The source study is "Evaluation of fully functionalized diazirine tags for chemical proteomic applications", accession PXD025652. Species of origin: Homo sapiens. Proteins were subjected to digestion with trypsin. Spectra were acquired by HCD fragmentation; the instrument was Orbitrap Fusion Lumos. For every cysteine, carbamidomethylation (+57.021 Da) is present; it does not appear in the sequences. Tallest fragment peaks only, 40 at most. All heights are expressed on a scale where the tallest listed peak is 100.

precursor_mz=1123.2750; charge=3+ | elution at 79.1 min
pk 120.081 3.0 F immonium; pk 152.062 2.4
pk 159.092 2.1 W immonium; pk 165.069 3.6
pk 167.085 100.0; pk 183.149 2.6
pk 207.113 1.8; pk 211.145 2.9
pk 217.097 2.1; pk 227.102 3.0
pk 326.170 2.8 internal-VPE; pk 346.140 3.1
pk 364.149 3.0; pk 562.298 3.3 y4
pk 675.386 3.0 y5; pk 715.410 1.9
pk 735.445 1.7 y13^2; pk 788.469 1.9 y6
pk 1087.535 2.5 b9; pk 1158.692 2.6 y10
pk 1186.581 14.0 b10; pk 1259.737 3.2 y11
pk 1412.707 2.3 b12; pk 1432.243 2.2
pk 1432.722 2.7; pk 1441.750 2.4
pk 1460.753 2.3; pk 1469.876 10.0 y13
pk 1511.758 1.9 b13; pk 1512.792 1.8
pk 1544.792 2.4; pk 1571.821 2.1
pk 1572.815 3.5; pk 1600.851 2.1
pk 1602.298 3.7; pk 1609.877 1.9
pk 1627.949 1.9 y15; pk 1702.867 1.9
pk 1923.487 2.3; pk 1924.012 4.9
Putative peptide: LGMAPFHFWVPEVTQGTPLTSGLLLLTWQK (90%)
Calculated monoisotopic mass: 3366.7839 Da
Explained intensity: 26%
Cleavages seen: 11 of 29
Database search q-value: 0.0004
Protein: NADH-ubiquinone oxidoreductase chain 2 (MT-ND2, P03891)
Residues: 106-135